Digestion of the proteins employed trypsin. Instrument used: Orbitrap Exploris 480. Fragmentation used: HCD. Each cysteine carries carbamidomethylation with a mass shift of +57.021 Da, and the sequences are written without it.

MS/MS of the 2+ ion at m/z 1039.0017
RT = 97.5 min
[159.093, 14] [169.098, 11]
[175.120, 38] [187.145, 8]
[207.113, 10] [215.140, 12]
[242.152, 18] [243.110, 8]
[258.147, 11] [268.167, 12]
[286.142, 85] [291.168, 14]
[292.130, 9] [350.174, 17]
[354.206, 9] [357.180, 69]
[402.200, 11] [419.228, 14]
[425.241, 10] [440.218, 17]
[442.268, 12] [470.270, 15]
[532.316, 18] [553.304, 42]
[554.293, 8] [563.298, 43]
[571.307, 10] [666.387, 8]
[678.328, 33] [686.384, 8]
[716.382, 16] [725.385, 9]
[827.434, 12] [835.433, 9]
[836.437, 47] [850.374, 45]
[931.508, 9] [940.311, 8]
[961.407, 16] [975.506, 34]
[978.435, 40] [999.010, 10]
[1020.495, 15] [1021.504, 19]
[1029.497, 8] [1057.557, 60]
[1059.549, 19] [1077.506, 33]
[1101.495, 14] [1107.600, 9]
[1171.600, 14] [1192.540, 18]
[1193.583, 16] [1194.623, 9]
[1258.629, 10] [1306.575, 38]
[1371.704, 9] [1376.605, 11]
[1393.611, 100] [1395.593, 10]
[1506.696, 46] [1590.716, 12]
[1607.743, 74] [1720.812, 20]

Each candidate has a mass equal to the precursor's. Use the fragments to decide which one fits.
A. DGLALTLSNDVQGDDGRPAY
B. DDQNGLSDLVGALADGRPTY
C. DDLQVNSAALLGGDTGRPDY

A (DGLALTLSNDVQGDDGRPAY).

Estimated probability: 0.99
Peaks accounted for:
m/z 169.098: int. PA
m/z 187.145: int. LT-28
m/z 215.140: int. LT
m/z 242.152: int. GLA
m/z 258.147: a3
m/z 286.142: b3
m/z 350.174: y3
m/z 357.180: b4
m/z 442.268: a5
m/z 470.270: b5
m/z 553.304: b6-18
m/z 563.298: y5
m/z 571.307: b6
m/z 666.387: b7-18
m/z 678.328: y6
m/z 850.374: y8
m/z 961.407: y9-17
m/z 978.435: y9
m/z 1077.506: y10
m/z 1192.540: y11
m/z 1306.575: y12
m/z 1393.611: y13
m/z 1506.696: y14
m/z 1590.716: y15-17
m/z 1607.743: y15